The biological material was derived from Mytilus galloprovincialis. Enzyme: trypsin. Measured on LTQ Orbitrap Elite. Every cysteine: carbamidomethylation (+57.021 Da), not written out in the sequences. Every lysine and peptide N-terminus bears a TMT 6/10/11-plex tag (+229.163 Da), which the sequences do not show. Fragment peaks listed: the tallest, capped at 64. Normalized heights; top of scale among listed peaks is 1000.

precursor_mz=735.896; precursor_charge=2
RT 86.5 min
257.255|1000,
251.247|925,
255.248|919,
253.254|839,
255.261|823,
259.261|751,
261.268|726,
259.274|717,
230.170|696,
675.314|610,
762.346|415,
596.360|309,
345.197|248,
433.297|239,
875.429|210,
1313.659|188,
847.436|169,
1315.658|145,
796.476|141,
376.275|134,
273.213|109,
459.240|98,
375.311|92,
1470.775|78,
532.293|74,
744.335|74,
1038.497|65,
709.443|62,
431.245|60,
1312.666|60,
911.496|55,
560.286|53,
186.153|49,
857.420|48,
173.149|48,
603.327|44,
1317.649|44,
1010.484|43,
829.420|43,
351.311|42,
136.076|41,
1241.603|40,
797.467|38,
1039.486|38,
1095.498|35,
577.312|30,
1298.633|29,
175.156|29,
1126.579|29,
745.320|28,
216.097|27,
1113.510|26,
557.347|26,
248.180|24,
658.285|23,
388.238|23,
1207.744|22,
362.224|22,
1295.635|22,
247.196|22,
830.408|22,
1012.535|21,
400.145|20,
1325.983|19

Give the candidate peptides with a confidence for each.
DNTDSIYGK (99%)

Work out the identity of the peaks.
{"immonium Y": 136.076, "intact tag": 230.170, "b1": 345.197, "y1": 376.275, "a2": 431.245, "y2": 433.297, "b2": 459.240, "a3": 532.293, "b3": 560.286, "y3": 596.360, "b4-NH3": 658.285, "b4": 675.314, "y4": 709.443, "b5-H2O": 744.335, "b5-NH3": 745.320, "b5": 762.346, "y5": 796.476, "a6": 847.436, "b6-H2O": 857.420, "b6": 875.429, "y6": 911.496, "b7": 1038.497, "precursor": 1470.775}

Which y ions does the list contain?
y1, y2, y3, y4, y5 and y6.

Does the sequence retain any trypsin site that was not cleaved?
The peptide contains none.